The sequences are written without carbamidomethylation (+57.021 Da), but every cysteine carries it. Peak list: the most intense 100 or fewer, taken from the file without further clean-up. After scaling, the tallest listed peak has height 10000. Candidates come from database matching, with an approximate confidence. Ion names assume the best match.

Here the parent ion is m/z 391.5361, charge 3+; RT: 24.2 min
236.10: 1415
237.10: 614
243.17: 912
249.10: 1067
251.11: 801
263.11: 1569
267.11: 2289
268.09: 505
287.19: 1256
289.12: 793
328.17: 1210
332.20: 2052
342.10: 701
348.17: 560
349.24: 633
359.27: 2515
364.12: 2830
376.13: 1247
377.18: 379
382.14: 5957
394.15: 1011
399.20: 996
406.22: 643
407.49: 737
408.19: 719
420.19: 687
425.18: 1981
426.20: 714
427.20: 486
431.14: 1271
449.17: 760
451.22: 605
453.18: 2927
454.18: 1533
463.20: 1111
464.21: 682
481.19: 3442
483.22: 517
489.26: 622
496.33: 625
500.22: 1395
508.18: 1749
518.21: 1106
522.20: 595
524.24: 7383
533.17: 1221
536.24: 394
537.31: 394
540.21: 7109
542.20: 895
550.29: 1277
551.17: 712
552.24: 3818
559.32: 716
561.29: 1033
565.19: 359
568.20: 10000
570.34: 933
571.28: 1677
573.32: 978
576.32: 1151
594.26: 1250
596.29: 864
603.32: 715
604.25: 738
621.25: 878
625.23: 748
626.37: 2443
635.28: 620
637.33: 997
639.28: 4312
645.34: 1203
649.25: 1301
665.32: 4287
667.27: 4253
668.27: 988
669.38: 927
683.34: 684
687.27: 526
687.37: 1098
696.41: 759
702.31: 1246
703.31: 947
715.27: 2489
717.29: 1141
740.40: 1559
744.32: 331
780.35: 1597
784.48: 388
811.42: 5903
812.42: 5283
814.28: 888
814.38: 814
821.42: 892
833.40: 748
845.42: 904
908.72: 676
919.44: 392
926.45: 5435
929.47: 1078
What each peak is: 243.17 y2-NH3; 359.27 y3; 406.22 y7++; 496.33 y4; 740.40 y6; 811.42 y7; 812.42 y7 13C; 926.45 y8
Leading candidate: VFDADEHVLK (prob. 0.90)
Calculated mass: 1171.5873 Da | Error: -0.7 ppm | Intensity explained: 14% | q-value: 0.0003 | Measured neutral mass: 1171.586 Da

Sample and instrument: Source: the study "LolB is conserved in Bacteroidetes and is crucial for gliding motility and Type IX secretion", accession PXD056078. The sample was sourced from Flavobacterium johnsoniae. The proteins were cleaved with trypsin. The data come from timsTOF Pro.